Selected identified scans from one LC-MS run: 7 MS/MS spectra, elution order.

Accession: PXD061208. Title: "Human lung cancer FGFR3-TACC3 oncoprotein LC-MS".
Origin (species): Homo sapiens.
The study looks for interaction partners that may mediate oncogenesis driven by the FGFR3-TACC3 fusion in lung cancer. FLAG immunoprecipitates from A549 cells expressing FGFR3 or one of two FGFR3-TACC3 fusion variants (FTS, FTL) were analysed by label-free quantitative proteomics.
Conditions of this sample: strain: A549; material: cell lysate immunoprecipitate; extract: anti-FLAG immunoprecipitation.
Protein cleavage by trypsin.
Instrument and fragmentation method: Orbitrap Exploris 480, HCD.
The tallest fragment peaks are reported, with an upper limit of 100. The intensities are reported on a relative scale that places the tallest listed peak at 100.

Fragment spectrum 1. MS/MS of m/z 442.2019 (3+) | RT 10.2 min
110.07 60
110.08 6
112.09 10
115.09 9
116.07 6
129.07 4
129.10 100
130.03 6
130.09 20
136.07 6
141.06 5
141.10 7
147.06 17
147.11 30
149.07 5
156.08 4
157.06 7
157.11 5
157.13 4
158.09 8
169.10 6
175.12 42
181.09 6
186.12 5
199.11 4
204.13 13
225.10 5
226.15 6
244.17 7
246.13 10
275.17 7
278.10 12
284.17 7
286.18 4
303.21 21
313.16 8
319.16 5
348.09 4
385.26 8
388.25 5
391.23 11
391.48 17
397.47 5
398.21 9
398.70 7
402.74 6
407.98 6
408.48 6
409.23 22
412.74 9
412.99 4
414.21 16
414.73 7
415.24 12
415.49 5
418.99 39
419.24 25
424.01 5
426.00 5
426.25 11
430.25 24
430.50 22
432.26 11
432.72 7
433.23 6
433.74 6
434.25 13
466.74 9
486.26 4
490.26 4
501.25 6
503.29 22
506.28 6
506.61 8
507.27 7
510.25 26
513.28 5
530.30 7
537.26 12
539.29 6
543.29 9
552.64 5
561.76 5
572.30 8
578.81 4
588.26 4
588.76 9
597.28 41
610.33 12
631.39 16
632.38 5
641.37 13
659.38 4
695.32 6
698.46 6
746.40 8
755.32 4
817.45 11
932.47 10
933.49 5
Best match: MC[+71.0371]SDGEKAEKR
Probability correct: 90%
Also possible: n/a
From protein: DNA repair protein complementing XP-C cells (XPC, Q01831); Species: Homo sapiens
Ions assigned: imm R-NH3 112.09; y1-H2O 157.11; y1-NH3 158.09; y1 175.12; a2 278.10; y2-NH3 286.18; y2 303.21; y7++ 409.23; y3 432.26; y8++ 466.74; y4-NH3 486.26; y9-H2O++ 501.25; y4 503.29; y9++ 510.25; y10-NH3++ 588.76; y10++ 597.28; y5 631.39; y7 817.45; y8 932.47

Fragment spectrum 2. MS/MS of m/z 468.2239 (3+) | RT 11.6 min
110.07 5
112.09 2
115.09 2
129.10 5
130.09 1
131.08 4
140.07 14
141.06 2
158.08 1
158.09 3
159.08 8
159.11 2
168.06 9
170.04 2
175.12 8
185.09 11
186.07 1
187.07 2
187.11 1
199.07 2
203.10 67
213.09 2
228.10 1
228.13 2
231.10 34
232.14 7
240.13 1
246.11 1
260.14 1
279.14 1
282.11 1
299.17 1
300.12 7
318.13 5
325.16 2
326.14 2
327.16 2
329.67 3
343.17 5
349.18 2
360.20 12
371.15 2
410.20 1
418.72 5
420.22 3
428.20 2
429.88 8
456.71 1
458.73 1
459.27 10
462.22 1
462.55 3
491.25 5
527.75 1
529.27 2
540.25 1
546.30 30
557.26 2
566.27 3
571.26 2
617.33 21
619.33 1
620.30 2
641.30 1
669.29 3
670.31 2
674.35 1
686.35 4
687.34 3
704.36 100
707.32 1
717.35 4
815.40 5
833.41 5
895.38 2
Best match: DREREPEAASSR
Probability correct: 90%
Also possible: n/a
From protein: Ubiquitin carboxyl-terminal hydrolase 39 (USP39, Q53GS9); Species: Homo sapiens; Order taken from the database: E3-R4
Ions assigned: imm R-NH3 112.09; y1-NH3 158.09; y1 175.12; b4++ 279.14; y3 349.18; y4 420.22; y11+++ 429.88; b7++ 456.71; parent-H2O+++ 462.22; parent-NH3+++ 462.55; y5 491.25; b9++ 527.75; b4-NH3 540.25; y10-H2O++ 557.26; y10++ 566.27; b10++ 571.26; y6 620.30; b5-NH3 669.29; y7 717.35; b7-NH3 895.38
Further peaks fit a co-eluting peptide: TESASVQGR [z=2] - b2 231.10; y2 232.14; b3 318.13; y3 360.20; y4 459.27; y5 546.30; y6 617.33; y7 704.36; y8 833.41

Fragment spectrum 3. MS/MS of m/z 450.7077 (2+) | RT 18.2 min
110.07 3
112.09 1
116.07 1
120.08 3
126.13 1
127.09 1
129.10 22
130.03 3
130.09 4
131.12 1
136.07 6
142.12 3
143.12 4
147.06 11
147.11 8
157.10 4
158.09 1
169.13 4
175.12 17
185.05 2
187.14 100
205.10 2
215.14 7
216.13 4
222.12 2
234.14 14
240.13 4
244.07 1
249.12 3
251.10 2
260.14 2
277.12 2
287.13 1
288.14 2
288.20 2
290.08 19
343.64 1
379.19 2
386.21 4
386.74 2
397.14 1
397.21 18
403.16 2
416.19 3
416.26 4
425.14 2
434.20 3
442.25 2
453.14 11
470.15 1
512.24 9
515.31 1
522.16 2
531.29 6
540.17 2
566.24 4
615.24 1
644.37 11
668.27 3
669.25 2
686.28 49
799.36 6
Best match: TLC[+71.0371]DYSK
Probability correct: 90%
Also possible: n/a
From protein: Protein arginine N-methyltransferase 5 (PRMT5, O14744); Species: Homo sapiens
Ions assigned: y1-H2O 129.10; y1-NH3 130.09; imm Y 136.07; y1 147.11; a2 187.14; b2 215.14; y2-H2O 216.13; y2 234.14; internal YS 251.10; internal LC[+71.0371]-CO 260.14; internal LC[+71.0371] 288.14; internal C[+71.0371]D 290.08; y5++ 343.64; y3-H2O 379.19; y3 397.21; internal LC[+71.0371]D 403.16; internal C[+71.0371]DY 453.14; y4 512.24; y5-H2O 668.27; y5-NH3 669.25; y5 686.28; y6 799.36

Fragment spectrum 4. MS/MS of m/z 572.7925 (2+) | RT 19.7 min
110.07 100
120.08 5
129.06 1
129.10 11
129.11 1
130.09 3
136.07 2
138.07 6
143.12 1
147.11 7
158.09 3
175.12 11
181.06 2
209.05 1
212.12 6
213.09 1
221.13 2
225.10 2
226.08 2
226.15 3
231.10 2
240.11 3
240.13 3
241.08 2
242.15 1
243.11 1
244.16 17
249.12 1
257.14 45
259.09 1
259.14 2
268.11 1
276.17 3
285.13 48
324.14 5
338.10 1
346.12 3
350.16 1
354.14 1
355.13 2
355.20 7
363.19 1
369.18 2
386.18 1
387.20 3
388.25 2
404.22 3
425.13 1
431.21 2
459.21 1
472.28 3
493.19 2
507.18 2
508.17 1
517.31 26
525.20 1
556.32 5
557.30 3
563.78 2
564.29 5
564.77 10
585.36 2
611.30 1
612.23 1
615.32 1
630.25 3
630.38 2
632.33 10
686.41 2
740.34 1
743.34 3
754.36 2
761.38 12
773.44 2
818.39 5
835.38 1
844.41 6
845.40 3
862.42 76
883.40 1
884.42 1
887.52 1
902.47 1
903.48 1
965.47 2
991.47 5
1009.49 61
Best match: QNESTIVEPK
Probability correct: 90%
Also possible: n/a
From protein: Nipped-B-like protein (NIPBL, Q6KC79); Species: Homo sapiens; Order taken from the database: Q1-N2, V7-E8
Ions assigned: y1-H2O 129.10; y1-NH3 130.09; y1 147.11; b2-H2O 225.10; b2-NH3 226.08; y2-H2O 226.15; b2 243.11; y2 244.16; b3-H2O 354.14; b3-NH3 355.13; y3-H2O 355.20; y4 472.28; parent-H2O++ 563.78; parent-NH3++ 564.29; y5 585.36; y6 686.41; b7-H2O 754.36; y7 773.44; b8-H2O 883.40; y8 902.47
Further peaks fit a co-eluting peptide: HFTEDIQTR [z=2] - y1 175.12; y2 276.17; b2 285.13; y3 404.22; y4 517.31; b5 630.25; y5 632.33; b6 743.34; y6 761.38; y7 862.42; y8 1009.49

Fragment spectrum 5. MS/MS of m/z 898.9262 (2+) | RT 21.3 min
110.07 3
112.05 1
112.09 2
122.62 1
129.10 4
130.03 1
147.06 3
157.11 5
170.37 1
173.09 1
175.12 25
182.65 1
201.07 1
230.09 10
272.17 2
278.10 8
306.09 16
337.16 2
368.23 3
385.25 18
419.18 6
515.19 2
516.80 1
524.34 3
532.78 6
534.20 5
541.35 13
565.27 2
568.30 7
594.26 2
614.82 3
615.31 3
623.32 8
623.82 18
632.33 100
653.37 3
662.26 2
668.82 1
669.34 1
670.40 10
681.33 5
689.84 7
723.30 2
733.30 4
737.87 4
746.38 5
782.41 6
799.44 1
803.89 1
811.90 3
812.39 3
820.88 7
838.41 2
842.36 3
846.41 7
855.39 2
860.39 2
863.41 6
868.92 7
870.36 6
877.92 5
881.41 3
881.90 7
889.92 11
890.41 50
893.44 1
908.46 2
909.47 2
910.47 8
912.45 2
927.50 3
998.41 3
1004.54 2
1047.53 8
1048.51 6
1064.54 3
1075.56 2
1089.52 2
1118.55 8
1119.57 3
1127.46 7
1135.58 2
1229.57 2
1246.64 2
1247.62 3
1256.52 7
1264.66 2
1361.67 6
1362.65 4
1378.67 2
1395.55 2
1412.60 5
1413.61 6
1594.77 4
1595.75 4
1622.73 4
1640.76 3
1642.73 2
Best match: C[+71.0371]MIDQAHQEERPIR
Probability correct: 90%
Also possible: n/a
From protein: Eukaryotic translation initiation factor 3 subunit K (EIF3K, Q9UBQ5); Species: Homo sapiens
Ions assigned: imm H 110.07; imm R-NH3 112.09; a1 147.06; y1-H2O 157.11; y1 175.12; a2 278.10; b2 306.09; internal QAH 337.16; y3-NH3 368.23; y3 385.25; b3 419.18; y8++ 532.78; b4 534.20; y4 541.35; y9++ 568.30; y10-H2O++ 623.32; y10-NH3++ 623.82; y10++ 632.33; y5-NH3 653.37; b5 662.26; y5 670.40; y11-NH3++ 681.33; y11++ 689.84; b6 733.30; y12-NH3++ 737.87; y12++ 746.38; y6-NH3 782.41; y6 799.44; y13++ 811.90; a7 842.36; b7 870.36; parent-H2O++ 889.92; parent-NH3++ 890.41; y7-NH3 910.47; y7 927.50; b8 998.41; y8-NH3 1047.53; y8 1064.54; y9-NH3 1118.55; b9 1127.46; y9 1135.58; y10-NH3 1246.64; y11 1378.67; b11 1412.60; b11 iso1 1413.61; b13 1622.73

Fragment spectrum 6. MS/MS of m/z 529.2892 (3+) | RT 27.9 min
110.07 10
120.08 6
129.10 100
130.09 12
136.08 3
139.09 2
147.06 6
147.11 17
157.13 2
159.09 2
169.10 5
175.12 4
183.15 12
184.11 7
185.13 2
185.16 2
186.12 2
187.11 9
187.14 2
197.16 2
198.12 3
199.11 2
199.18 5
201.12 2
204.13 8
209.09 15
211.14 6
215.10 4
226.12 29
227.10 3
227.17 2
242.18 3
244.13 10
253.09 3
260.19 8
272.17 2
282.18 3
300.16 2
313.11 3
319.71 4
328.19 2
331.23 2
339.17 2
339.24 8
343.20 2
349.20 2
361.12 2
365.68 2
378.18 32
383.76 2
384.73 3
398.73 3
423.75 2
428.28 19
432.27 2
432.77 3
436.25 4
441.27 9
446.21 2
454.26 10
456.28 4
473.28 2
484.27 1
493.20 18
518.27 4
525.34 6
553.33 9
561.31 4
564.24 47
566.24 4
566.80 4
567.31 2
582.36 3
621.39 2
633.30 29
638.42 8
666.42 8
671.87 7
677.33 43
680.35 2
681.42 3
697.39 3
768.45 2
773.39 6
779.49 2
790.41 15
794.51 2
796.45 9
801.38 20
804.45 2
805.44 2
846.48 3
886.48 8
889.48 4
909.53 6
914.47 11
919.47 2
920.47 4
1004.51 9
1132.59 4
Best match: DKPLKDVIIADC[+71.0371]GK
Probability correct: 90%
Also possible: n/a
From protein: Peptidyl-prolyl cis-trans isomerase B (PPIB, P23284); Species: Homo sapiens
Ions assigned: y1-H2O 129.10; y1-NH3 130.09; y1 147.11; internal IA-CO 157.13; internal PL-CO 183.15; internal IA 185.13; y2-H2O 186.12; y2-NH3 187.11; internal II-CO 199.18; y2 204.13; internal PL 211.14; internal DV 215.10; b2-H2O 226.12; b2-NH3 227.10; internal II 227.17; internal LK 242.18; b2 244.13; internal IAD 300.16; internal DVI 328.19; y6++ 339.17; internal KPL 339.24; internal KDV 343.20; b6++ 349.20; internal ADC[+71.0371] 361.12; y3 378.18; b7++ 398.73; b4-H2O 436.25; b4 454.26; internal LKDV 456.28; y4 493.20; internal PLKDV 553.33; y5 564.24; y10++ 566.80; b5 582.36; internal PLKDVI 666.42; y12++ 671.87; y6 677.33; b6-NH3 680.35; b6 697.39; a7 768.45; y7 790.41; b7 796.45; y8 889.48; b8 909.53; y9 1004.51; y10 1132.59

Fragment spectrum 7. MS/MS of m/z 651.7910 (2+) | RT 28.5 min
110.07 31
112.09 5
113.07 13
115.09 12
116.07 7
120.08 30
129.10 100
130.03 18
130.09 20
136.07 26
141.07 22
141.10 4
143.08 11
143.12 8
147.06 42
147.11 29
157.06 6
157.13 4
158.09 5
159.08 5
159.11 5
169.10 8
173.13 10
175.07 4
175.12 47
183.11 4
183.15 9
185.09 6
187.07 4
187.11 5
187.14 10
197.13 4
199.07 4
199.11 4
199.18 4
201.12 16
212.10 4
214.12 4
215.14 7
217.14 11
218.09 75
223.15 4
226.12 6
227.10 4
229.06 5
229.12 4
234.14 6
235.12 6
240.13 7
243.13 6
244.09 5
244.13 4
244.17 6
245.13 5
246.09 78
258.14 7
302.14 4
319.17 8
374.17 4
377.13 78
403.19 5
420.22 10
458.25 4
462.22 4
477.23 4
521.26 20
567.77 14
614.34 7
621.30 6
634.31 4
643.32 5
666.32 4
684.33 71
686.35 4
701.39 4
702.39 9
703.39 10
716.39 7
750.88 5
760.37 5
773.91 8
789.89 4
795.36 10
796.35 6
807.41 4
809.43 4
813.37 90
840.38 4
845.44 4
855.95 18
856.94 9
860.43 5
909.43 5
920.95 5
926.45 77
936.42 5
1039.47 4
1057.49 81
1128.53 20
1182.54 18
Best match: C[+71.0371]AMLEYTTGSR
Probability correct: 90%
Also possible: n/a
From protein: General transcription factor 3C polypeptide 1 (GTF3C1, Q12789); Species: Homo sapiens
Ions assigned: imm R-NH3 112.09; imm Y 136.07; internal TG-H2O 141.07; a1 147.06; y1-NH3 158.09; internal TG 159.08; y1 175.12; internal LE-CO 215.14; internal ML-CO 217.14; a2 218.09; internal LE 243.13; internal ML 245.13; b2 246.09; y3-NH3 302.14; y3 319.17; internal MLE 374.17; b3 377.13; y4-NH3 403.19; y4 420.22; y5 521.26; y6-H2O 666.32; y6 684.33; y7-H2O 795.36; y7 813.37; y8-NH3 909.43; y8 926.45; y9-H2O 1039.47; y9 1057.49; y10 1128.53